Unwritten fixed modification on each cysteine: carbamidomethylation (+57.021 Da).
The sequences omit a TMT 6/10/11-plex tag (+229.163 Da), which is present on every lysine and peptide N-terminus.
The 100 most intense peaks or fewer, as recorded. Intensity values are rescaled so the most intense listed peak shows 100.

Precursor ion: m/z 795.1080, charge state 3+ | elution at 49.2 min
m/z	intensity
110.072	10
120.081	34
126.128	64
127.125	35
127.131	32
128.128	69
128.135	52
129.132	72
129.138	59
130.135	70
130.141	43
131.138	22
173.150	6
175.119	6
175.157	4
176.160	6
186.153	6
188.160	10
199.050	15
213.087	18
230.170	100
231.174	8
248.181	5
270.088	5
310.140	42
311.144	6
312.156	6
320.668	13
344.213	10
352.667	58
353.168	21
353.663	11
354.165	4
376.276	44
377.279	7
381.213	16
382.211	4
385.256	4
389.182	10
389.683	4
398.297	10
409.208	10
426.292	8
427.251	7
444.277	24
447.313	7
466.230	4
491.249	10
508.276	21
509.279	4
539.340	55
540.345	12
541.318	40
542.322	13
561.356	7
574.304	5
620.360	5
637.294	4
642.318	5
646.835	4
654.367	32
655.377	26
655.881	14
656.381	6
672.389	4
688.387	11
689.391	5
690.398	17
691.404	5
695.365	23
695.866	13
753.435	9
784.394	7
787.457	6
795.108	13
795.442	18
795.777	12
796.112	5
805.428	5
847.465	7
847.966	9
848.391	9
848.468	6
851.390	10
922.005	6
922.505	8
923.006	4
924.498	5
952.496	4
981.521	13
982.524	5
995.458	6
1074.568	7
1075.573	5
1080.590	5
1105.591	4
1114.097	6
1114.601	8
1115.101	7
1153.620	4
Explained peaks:
376.276  y1 +K
447.313  y2 +A
561.356  y3 +N
690.398  y4 +E
805.428  y5 +D
952.496  y6 +F
922.005  y12^2+
426.292  b2 +PV
541.318  b3 +D
688.387  b4 +F
787.457  b5 +V
1074.568  b8 +TAD
847.465  b11^2+ +KFD
672.389  y4-H2O
398.297  a2
795.108  precursor^3+
620.360  internal DKF
120.081  imm. F
230.170  intact tag
126.128  reporter ion
127.125  reporter ion
127.131  reporter ion
128.128  reporter ion
128.135  reporter ion
129.132  reporter ion
129.138  reporter ion
130.135  reporter ion
130.141  reporter ion
131.138  reporter ion
231.174  intact tag isotope
377.279  y1 isotope
542.322  b3 isotope
689.391  b4 isotope
691.404  y4 isotope
795.442  precursor^3+ isotope
795.777  precursor^3+ 2nd isotope
796.112  precursor^3+ 3rd isotope
847.966  b11^2+ isotope
848.468  b11^2+ 2nd isotope
922.505  y12^2+ isotope
923.006  y12^2+ 2nd isotope
1075.573  b8 isotope
Assignment: PVDFVTADKFDENAK
Conf.: 0.99
Matched intensity: 58%
Bonds covered: 11 of 14
From protein: Phosphoglycerate kinase 1 (Pgk1, P09411)
Protein's organism: Mus musculus
Cleavage: one end was not made by the enzyme

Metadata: Organism of origin: Mus musculus. Recorded for this sample: strain: C57BL/6 background; material: tibialis anterior muscle; health: mixed: healthy and Duchenne muscular dystrophy models; time: 16 weeks of age; multiplexed genotypes: wild type, mdx, mdx52 (3 mice each); fraction: IEF fraction 32. The digestion used trypsin. Spectra were recorded on Q Exactive using HCD fragmentation.